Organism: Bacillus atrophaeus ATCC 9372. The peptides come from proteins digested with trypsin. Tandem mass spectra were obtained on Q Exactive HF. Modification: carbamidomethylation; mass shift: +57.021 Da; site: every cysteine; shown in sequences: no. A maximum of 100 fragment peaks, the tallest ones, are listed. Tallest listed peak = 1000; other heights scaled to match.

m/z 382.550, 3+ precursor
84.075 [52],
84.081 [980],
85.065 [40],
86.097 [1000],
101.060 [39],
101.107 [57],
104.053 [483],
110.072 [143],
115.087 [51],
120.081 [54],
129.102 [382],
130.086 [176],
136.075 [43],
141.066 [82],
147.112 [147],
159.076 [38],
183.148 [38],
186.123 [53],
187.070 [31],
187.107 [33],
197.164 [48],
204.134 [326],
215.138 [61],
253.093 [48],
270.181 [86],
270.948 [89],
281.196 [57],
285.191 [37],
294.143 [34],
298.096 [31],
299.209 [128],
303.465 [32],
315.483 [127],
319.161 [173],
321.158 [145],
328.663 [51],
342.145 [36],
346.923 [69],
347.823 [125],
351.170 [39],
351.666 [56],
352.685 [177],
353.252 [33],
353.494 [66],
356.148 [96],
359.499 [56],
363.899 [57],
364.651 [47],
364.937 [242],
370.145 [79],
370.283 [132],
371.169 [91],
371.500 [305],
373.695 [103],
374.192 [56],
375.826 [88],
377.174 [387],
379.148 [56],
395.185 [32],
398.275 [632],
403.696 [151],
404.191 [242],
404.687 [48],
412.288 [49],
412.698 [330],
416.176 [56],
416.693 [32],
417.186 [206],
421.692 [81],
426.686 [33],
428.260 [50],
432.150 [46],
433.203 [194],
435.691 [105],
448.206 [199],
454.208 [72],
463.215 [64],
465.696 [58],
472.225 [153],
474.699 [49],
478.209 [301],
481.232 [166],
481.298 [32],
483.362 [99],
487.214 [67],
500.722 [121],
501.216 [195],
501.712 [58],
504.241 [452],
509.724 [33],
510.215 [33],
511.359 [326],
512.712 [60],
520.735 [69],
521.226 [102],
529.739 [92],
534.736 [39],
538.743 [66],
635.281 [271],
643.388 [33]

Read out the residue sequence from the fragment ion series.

The precursor ion (m/z 382.550, charge 3+) has a neutral mass of 1144.628 Da.

We read the y series from the C-terminus, starting from water plus a proton (19.018):
y1 147.112: +128.094 = K
y2 204.134: +57.022 = G
y3 319.161: +115.027 = D
y4 433.203: +114.042 = N
y5 504.241: +71.038 = A
y6 635.281: +131.040 = M
How far from the last y ion to MH+? 510.35 = a gap (residues unknown)

Beginning at a proton (1.007), read the b ions from the N-terminus:
b2 186.123: +185.116 = a gap that fits G + K (order open)
b3 299.209: +113.086 = L/I
b4 398.275: +99.066 = V
b5 511.359: +113.084 = L/I

From these steps alone: [185.116]LVLMANDGK. Mass does not tell L from I, so L stands for either.

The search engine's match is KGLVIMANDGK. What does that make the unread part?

185.116: KG, 185.116 by calculation
The whole peptide comes to 1144.627 Da, against 1144.628 measured.

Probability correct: 0.99
Identified fragments:
m/z 86.097: Imm-L/I
m/z 84.081: Imm-K-NH3
m/z 398.275: b4
m/z 104.053: Imm-M
m/z 504.241: y5
m/z 129.102: y1-H2O
m/z 204.134: y2
m/z 511.359: b5
m/z 635.281: y6
m/z 433.203: y4
m/z 130.086: y1-NH3
m/z 319.161: y3
m/z 147.112: y1
m/z 370.283: a4
m/z 299.209: b3
m/z 483.362: a5
m/z 270.181: internal GLV
m/z 487.214: y5-NH3
m/z 281.196: b3-H2O
m/z 101.107: a1
m/z 416.176: y4-NH3
m/z 186.123: b2
m/z 432.150: internal MAND
m/z 187.107: y2-NH3